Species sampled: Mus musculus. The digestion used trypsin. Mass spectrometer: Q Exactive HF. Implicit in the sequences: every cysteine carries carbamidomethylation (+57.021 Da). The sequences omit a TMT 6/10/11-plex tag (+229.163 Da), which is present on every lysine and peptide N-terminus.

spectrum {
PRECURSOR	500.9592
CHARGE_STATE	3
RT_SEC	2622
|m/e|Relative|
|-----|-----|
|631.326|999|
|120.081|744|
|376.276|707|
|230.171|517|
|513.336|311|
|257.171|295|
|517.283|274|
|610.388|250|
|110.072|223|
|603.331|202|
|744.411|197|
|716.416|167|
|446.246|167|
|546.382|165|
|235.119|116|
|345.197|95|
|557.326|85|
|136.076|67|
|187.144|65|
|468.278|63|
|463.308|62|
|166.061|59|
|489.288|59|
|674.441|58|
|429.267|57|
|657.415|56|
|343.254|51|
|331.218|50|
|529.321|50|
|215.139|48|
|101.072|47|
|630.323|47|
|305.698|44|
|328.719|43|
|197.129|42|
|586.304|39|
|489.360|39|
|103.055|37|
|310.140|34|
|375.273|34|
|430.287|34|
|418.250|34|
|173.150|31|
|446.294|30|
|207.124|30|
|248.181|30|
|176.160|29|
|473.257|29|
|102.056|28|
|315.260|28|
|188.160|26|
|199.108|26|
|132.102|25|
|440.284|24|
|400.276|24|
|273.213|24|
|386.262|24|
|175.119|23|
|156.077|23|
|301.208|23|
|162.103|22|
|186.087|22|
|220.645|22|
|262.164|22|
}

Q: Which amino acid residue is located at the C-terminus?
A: K, that is, lysine.

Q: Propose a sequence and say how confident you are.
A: DTANLFPHK
Assignment confidence: 0.99

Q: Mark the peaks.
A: {"376.28": "y1", "513.34": "y2", "257.17": "y2²⁺", "610.39": "y3", "305.70": "y3²⁺", "345.20": "b1", "446.25": "b2", "517.28": "b3", "631.33": "b4", "744.41": "b5", "418.25": "a2", "489.29": "a3", "603.33": "a4", "716.42": "a5", "186.09": "int. AN", "207.12": "int. PH-CO", "235.12": "int. PH", "110.07": "imm(H)", "120.08": "imm(F)", "230.17": "intact tag"}